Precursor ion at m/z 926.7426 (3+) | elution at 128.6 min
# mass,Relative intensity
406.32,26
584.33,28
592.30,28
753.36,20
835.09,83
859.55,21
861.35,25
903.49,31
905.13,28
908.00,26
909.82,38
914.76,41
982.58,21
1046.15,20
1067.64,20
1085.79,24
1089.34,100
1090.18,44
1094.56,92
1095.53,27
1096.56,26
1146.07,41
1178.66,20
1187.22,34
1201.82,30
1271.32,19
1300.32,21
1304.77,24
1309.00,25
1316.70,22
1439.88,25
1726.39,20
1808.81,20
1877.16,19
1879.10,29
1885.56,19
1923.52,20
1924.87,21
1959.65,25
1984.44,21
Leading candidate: SDGTQISKPYNTNDYC(cam)VNEWC(cam)VK (confidence 0.90)
Calculated monoisotopic mass: 2777.2061 Da
Precursor mass error: -0.1 ppm
Cleavages seen: 6 of 22
Protein: VWFD domain-containing protein (A0A516EZ61)
Taxon: Amphora coffeiformis
Annotated peaks: 1089.34 y17 2+; 1094.56 y8; 1187.22 b20 2+; 592.30 y4; 584.33 b6-H2O; 1095.53 y8 iso1; 406.32 y3; 1316.70 b22 2+; 859.55 y21 3+

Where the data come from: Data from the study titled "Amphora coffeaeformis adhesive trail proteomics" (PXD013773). Biological source: Amphora coffeiformis. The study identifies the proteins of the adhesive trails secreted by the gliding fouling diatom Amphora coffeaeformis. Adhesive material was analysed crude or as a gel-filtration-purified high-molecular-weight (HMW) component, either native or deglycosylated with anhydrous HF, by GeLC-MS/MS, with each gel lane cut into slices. Experimental condition: material: adhesive trail material. Proteins were cut into peptides with trypsin. Expect fragment mass errors of up to 0.5 m/z.